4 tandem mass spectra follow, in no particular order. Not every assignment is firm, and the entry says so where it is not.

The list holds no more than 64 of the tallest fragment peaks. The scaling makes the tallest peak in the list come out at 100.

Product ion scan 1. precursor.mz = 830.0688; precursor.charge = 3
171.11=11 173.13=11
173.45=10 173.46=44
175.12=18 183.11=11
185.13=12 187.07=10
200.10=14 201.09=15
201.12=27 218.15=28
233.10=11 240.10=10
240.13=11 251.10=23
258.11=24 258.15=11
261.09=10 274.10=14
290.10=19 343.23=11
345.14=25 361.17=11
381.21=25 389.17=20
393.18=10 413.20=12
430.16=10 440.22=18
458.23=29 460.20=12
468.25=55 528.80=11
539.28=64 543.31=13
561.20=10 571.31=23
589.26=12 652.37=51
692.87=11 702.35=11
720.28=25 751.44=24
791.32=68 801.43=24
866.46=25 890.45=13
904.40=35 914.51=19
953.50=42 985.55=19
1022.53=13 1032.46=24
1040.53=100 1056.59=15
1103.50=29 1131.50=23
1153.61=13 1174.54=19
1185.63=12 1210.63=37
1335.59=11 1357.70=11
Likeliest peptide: LSGEALMGDQEFGISSDVIASYAK
How sure: 99%
Elemental formula: C108H170N26O39S; Backbone bonds with an ion: 17 of 23; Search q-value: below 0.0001
Assigned peaks: 218.15 y2, 381.21 y3, 468.25 y4, 539.28 y5, 652.37 y6, 751.44 y7, 866.46 y8, 953.50 y9, 1040.53 y10, 1153.61 y11, 1210.63 y12, 1357.70 y13, 201.12 b2, 258.15 b3, 458.23 b5, 571.31 b6, 702.35 b7, 1131.50 b11, 1335.59 b13, 1022.53 y10-H2O, 183.11 b2-H2O, 240.13 b3-H2O, 440.22 b5-H2O, 173.13 a2, 543.31 a6, 1103.50 a11, 171.11 int(GI), 185.13 int(AL), 187.07 int(GE), 201.09 int(EA), 240.10 int(QE-H2O), 251.10 int(SY), 258.11 int(QE), 274.10 int(SGE), 290.10 int(SSD), 345.14 int(SGEA), 389.17 int(SSDV), 393.18 int(ASYA), 430.16 int(GDQE)

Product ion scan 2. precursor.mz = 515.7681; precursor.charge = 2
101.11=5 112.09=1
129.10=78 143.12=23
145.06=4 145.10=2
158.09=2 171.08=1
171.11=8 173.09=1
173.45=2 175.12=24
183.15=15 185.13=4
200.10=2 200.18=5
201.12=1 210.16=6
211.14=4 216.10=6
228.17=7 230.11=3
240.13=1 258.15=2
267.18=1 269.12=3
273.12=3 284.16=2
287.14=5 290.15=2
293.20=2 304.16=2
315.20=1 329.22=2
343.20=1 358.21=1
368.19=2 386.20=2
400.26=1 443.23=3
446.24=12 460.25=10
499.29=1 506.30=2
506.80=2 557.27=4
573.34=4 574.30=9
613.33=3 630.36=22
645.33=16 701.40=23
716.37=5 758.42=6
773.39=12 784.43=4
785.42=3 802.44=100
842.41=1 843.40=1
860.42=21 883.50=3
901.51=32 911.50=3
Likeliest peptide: GLSGAAQGVDR
How sure: 50%
Lower-ranked matches: GISGAAQGVDR [50%]
Assigned peaks (first sequence): 175.12 y1, 290.15 y2, 446.24 y4, 574.30 y5, 645.33 y6, 716.37 y7, 773.39 y8, 860.42 y9, 171.11 b2, 258.15 b3, 386.20 b5, 158.09 y1-NH3, 273.12 y2-NH3, 557.27 y5-NH3, 842.41 y9-H2O, 843.40 y9-NH3, 240.13 b3-H2O, 368.19 b5-H2O, 143.12 a2, 358.21 a5, 200.10 int(GAA), 216.10 int(SGA), 287.14 int(SGAA), 112.09 R-NH3 immonium
Probable second peptide in the scan: KVTAGIGVER (2+), giving 228.17 b2, 304.16 y2, 329.22 b3, 400.26 b4, 460.25 y4, 573.34 y5, 630.36 y6, 701.40 y7, 802.44 y8, 901.51 y9

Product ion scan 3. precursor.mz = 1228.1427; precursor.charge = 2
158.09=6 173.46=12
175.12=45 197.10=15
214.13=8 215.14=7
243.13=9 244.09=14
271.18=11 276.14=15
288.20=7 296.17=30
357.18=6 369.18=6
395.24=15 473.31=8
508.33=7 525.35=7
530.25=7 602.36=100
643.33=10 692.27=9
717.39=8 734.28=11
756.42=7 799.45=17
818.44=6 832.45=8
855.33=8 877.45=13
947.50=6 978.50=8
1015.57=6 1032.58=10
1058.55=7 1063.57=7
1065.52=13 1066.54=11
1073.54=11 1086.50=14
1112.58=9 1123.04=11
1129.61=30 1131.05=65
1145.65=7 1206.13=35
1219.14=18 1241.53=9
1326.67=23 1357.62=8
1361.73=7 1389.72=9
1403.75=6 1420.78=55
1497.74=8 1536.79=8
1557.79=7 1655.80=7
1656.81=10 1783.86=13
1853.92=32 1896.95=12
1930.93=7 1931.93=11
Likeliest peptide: GRVVIFGAGTGNPYFTTDTAAALR
How sure: 99%
Elemental formula: C110H171N31O33; Backbone bonds with an ion: 14 of 23; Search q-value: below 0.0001
Assigned peaks: 175.12 y1, 288.20 y2, 602.36 y6, 717.39 y7, 818.44 y8, 1066.54 y10, 1326.67 y12, 1497.74 y14, 1655.80 y16, 1783.86 y18, 1930.93 y19, 214.13 b2, 525.35 b5, 1015.57 b11, 1129.61 b12, 1389.72 b14, 1536.79 b15, 1853.92 b18, 158.09 y1-NH3, 271.18 y2-NH3, 197.10 b2-NH3, 296.17 b3-NH3, 395.24 b4-NH3, 508.33 b5-NH3, 1112.58 b12-NH3, 1361.73 a14, 1219.14 prec-H2O 2+, 276.14 int(FGA), 1656.81 y16 iso1, 1931.93 y19 iso1

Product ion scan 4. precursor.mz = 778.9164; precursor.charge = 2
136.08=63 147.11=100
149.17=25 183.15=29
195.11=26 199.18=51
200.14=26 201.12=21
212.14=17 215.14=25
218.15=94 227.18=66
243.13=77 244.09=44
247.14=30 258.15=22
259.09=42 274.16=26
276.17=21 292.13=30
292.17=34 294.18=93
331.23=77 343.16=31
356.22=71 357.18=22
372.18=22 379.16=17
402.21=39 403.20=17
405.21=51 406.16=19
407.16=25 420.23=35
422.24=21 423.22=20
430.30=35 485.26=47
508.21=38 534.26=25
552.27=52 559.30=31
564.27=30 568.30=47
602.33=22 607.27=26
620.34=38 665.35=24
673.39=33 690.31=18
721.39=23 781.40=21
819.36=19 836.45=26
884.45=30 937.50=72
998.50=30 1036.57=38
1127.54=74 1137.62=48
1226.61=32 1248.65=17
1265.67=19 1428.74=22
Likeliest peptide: KYQTVTYNEVLAK
How sure: 90%
Elemental formula: C71H113N17O22; Backbone bonds with an ion: 12 of 12; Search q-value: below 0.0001
Assigned peaks: 147.11 y1, 218.15 y2, 331.23 y3, 430.30 y4, 673.39 y6, 836.45 y7, 937.50 y8, 1036.57 y9, 1137.62 y10, 1265.67 y11, 1428.74 y12, 292.17 b2, 420.23 b3, 620.34 b5, 721.39 b6, 884.45 b7, 998.50 b8, 1127.54 b9, 564.27 b9 2+, 1226.61 b10, 200.14 y2-H2O, 201.12 y2-NH3, 1248.65 y11-NH3, 274.16 b2-H2O, 402.21 b3-H2O, 403.20 b3-NH3, 602.33 b5-H2O, 244.09 int(NE), 292.13 int(YQ), 343.16 int(NEV), 379.16 int(TYN), 407.16 int(YNE), 508.21 int(TYNE), 136.08 Y immonium

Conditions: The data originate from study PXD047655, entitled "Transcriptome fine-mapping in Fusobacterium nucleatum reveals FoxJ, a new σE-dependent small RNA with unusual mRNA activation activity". The material is from Fusobacterium nucleatum subsp. nucleatum ATCC 23726. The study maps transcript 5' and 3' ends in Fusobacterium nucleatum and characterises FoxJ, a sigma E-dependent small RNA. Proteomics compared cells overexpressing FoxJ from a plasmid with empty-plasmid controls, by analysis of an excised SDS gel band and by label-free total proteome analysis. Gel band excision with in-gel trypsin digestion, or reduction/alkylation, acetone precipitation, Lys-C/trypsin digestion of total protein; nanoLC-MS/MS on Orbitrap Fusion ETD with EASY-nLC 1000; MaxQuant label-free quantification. Enzymatic digestion was performed using trypsin. Peptides were fragmented with HCD and the spectra were recorded on Orbitrap Fusion.